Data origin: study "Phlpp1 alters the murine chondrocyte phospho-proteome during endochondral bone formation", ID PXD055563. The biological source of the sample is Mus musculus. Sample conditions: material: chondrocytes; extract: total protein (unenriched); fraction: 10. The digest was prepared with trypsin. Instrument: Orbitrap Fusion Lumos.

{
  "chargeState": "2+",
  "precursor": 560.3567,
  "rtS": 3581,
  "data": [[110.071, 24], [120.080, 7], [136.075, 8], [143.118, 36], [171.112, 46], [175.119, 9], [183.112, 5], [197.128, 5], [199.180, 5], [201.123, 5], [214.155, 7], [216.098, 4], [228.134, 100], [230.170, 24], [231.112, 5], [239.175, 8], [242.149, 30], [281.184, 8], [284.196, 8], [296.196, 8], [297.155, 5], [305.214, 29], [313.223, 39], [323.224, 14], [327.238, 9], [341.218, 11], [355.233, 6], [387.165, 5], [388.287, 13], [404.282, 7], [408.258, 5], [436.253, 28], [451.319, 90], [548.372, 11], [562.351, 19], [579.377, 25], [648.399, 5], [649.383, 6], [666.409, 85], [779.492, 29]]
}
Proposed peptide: VAGLLSQK[TMTpro]
Chance of being right: 99%
PTMs: a TMTpro tag on K8
Mass error: +0.4 ppm
Cleavages seen: 6 of 7
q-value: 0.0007
From protein: Cation-independent mannose-6-phosphate receptor (Igf2r, Q07113)
Taxon: Mus musculus
Observed mass: 1118.699 Da
Order not shown by the fragments: V1-A2
Peak assignments:
y1 +K[TMTpro]: 451.319
y2 +Q: 579.377
y3 +S: 666.409
y4 +L: 779.492
b2 +VA: 171.112
b3 +G: 228.134
b4 +L: 341.218
y2-NH3: 562.351
y3-H2O: 648.399
y3-NH3: 649.383
a2: 143.118
a4: 313.223
internal LS-H2O: 183.112
internal LS: 201.123
internal SQ: 216.098
internal AGL: 242.149
internal GLL: 284.196
internal AGLL: 355.233
intact tag: 305.214